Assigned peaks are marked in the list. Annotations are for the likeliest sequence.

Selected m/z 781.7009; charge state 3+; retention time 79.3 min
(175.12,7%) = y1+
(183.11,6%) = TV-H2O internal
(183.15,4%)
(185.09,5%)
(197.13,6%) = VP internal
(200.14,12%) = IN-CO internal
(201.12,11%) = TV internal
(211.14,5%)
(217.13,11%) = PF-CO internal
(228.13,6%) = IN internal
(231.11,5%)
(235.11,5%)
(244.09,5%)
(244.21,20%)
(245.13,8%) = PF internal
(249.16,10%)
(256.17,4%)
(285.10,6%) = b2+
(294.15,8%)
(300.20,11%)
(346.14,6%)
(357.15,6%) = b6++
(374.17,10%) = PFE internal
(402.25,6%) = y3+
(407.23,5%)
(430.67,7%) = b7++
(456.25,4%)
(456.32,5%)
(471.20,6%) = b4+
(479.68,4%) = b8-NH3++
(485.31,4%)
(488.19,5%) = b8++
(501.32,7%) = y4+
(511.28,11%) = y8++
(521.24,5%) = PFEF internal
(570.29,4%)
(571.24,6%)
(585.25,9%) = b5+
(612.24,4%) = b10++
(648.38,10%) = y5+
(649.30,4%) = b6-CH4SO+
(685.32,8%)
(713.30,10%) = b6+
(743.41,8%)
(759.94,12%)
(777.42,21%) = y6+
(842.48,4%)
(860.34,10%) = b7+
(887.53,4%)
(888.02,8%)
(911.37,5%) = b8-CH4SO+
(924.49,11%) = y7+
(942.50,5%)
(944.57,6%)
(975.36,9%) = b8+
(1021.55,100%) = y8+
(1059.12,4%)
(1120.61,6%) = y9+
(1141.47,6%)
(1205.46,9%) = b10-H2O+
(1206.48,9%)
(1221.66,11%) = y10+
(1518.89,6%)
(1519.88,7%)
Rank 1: HM[Oxidation]SVNQM[Oxidation]DFTVPFEFVINR
Certainty: 99%
Formula: C104H155N27O31S2
Precursor error: -0.6 ppm
Intensity explained: 64%
Bond coverage: 15 of 18
Precursor neutral mass: 2342.081 Da

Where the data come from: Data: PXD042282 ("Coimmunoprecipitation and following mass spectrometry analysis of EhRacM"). The sample was sourced from Entamoeba histolytica HM-1:IMSS. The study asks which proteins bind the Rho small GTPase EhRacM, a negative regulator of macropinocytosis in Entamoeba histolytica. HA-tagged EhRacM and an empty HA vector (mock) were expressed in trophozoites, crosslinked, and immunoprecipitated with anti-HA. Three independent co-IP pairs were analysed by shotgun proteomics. The sample: strain: HM-1:IMSS; material: trophozoites; genotype: HA-EhRacM overexpression; treatment: DSP crosslinking; medium: BIS medium; extract: anti-HA co-immunoprecipitation eluate. The digest was prepared with trypsin. Measured on Orbitrap Fusion Lumos.